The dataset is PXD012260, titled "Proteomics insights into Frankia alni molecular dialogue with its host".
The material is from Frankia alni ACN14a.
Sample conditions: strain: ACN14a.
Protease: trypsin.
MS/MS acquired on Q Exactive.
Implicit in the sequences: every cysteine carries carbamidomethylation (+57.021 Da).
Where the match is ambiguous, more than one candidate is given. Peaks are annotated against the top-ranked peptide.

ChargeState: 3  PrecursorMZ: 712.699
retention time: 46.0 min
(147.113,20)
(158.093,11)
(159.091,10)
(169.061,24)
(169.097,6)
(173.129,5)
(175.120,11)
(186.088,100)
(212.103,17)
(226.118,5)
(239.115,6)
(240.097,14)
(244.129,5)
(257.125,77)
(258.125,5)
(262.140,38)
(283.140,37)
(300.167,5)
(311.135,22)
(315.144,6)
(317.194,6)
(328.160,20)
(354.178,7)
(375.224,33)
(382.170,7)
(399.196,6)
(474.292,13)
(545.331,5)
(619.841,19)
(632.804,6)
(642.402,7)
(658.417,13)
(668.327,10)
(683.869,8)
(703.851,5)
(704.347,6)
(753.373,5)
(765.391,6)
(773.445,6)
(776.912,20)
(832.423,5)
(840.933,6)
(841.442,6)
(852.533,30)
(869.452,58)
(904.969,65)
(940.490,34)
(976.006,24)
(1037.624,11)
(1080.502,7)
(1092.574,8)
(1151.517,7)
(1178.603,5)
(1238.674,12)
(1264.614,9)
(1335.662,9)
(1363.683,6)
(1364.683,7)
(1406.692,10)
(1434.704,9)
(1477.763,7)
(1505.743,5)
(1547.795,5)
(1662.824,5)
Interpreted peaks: 147.113 y1 +K, 262.140 y2 +D, 375.224 y3 +L, 474.292 y4 +V, 545.331 y5 +A, 658.417 y6 +L, 773.445 y7 +D, 1238.674 y11, 619.841 y11^2, 683.869 y12^2 +Q, 776.912 y13^2 +W, 840.933 y14^2 +Q, 869.452 y15^2 +G, 904.969 y16^2 +A, 940.490 y17^2 +A, 976.006 y18^2 +A, 186.088 b2 +AN, 257.125 b3 +A, 328.160 b4 +A, 399.196 b5 +A, 244.129 y2-H2O, 832.423 y14-NH3^2, 169.061 b2-NH3, 239.115 b3-H2O, 240.097 b3-NH3, 311.135 b4-NH3, 382.170 b5-NH3, 158.093 a2, 300.167 a4, 226.118 internal QP, 315.144 internal QW, 159.091 imm(W), 841.442 y14^2 iso1
Candidates, best first:
- ANAAAGQWQPRPDDLAVLDK (confidence 0.99)
Molecular formula: C93H146N28O30; Calculated mass: 2135.0760 Da; Explained intensity: 72%; Backbone bonds with an ion: 15 of 19; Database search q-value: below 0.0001; From protein: Oxidoreductase (FRAAL0954, Q0RS45); Location: 313-332; Organism: Frankia alni